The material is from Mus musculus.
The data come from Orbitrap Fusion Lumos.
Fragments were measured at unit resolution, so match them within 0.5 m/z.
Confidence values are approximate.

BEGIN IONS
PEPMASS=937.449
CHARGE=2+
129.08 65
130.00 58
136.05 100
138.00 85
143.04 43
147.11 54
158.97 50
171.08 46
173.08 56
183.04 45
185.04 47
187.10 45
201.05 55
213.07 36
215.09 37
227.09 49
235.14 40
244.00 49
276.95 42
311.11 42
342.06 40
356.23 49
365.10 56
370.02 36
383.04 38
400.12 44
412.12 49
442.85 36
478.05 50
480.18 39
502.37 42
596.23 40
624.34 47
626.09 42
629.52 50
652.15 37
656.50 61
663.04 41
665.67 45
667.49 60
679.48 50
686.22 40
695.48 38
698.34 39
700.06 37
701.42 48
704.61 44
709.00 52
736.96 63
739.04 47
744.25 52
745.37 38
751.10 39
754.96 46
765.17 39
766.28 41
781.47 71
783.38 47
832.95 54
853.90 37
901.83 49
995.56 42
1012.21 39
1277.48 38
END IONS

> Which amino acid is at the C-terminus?
Lysine, written K.

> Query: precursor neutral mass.
Neutral mass = 2 × (m/z − 1.00728) = 1872.883 Da.

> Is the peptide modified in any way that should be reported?
Yes. To report: phosphorylation on T6.

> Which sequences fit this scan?
ELVDQT(+79.97)LYQDSLIEK
Match probability: 90%
Close rivals: ELVDQTLYQDS(+79.97)LIEK (5%)

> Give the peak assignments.
m/z 129.08: y1-H2O
m/z 136.05: Imm-Y
m/z 147.11: y1
m/z 215.09: a2
m/z 342.06: b3
m/z 502.37: y4
m/z 704.61: y6
m/z 766.28: b6
m/z 781.47: b7-H3PO4
m/z 995.56: y8

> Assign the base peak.
The peak at m/z 136.05 belongs to Imm-Y, i.e. the immonium ion of tyrosine.

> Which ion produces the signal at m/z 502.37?
The signal at m/z 502.37 corresponds to y4, namely the last 4 residues (LIEK), charge 1+.

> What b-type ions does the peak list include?
b3 and b6.